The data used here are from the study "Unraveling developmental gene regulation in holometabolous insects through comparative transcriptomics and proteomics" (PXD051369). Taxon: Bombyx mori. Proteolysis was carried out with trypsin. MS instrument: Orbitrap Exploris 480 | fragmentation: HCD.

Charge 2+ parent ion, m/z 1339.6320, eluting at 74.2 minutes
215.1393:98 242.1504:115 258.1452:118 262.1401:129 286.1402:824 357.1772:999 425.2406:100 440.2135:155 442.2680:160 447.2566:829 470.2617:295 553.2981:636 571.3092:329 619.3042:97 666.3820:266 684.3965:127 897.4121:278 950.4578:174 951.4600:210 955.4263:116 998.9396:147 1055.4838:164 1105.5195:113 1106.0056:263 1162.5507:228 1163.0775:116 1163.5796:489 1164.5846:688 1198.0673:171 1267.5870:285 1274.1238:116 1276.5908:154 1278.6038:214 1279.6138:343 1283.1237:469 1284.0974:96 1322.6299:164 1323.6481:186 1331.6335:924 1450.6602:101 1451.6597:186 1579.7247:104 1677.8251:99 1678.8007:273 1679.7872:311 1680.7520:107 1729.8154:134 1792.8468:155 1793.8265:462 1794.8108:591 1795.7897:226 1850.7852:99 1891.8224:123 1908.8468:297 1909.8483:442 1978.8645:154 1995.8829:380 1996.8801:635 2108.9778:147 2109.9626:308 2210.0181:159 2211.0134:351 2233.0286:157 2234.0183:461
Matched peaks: [(262.1401, "y2+"), (447.2566, "y4+"), (619.3042, "y6+"), (950.4578, "y9+"), (1163.5796, "y11+"), (1278.6038, "y12+"), (1450.6602, "y14+"), (897.4121, "y17++"), (286.1402, "b3+"), (357.1772, "b4+"), (470.2617, "b5+"), (571.3092, "b6+"), (684.3965, "b7+"), (553.2981, "b6-H2O+"), (666.3820, "b7-H2O+"), (258.1452, "a3+"), (442.2680, "a5+"), (242.1504, "GLA internal"), (1164.5846, "y11+ iso1")]
First choice: DGLALTLSNDVQ[Deamidated]GDDGRPAYGDGKDK
Estimated confidence: 45%
Not ruled out: DGLALTLSN[Deamidated]DVQGDDGRPAYGDGKDK, probability 45%
The doubt is over which residue is modified.
Neutral mass: 2677.249 Da